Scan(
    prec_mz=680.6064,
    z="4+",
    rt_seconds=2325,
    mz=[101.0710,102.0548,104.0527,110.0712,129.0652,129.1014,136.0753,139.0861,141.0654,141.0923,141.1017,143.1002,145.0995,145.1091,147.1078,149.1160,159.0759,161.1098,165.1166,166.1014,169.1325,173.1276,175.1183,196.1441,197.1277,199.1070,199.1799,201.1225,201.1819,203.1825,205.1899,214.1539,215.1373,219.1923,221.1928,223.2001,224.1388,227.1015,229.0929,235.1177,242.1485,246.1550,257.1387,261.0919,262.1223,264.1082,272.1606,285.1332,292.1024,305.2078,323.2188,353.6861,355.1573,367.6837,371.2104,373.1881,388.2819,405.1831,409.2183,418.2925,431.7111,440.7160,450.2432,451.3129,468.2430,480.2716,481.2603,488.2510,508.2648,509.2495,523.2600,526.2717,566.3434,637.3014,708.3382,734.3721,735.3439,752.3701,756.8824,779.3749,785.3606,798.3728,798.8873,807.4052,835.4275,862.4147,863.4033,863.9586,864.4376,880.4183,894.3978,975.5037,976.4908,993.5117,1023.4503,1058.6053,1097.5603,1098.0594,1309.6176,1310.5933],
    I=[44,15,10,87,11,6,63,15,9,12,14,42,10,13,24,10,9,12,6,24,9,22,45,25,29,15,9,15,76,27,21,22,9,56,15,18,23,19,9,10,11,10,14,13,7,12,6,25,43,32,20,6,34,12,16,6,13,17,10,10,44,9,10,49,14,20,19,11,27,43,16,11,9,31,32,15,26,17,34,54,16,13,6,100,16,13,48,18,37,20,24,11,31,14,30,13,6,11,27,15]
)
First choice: QLFHPEQLITGK(+304.21)EDAANNYAR
Chance of being right: 0.99
Mass error: -2.5 ppm; Observed mass: 2718.396 Da
Peak annotations: 807.4052 y12(2+), 110.0712 imm(H), 136.0753 imm(Y), 779.3749 y7, 863.4033 b7-NH3, 175.1183 y1, 431.7111 b7-H2O(2+), 101.0710 a1, 509.2495 b4-NH3, 864.4376 y20(3+), 756.8824 y11(2+), 355.1573 int PEQ, 708.3382 y6, 976.4908 b8-NH3, 637.3014 y5, 1023.4503 y9, 197.1277 int IT-H2O, 508.2648 b4-H2O, 735.3439 b6-NH3, 285.1332 int FH, 894.3978 y8, 224.1388 b2-H2O, 214.1539 a2, 880.4183 b7, 227.1015 int PE, 863.9586 y13(2+), 752.3701 b6, 371.2104 b3-H2O, 523.2600 y4, 199.1070 int PE-CO, 102.0548 imm(E), 468.2430 int PEQL, 993.5117 b8, 257.1387 int FH-CO, 862.4147 b7-H2O, 367.6837 b6-H2O(2+), 975.5037 b8-H2O, 242.1485 b2, 488.2510 b8-H2O(2+), 526.2717 b4, 1098.0594 y17(2+) M+1, 246.1550 y2, 409.2183 y3, 235.1177 int HP, 141.0654 int TG-H2O, 159.0759 int TG, 440.7160 b7(2+), 215.1373 int IT, 229.0929 int NN, 272.1606 int ITG, 798.8873 y12-NH3(2+), 1097.5603 y17(2+)

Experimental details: Enzymatic digestion was performed using trypsin. The peptides were measured on Q Exactive.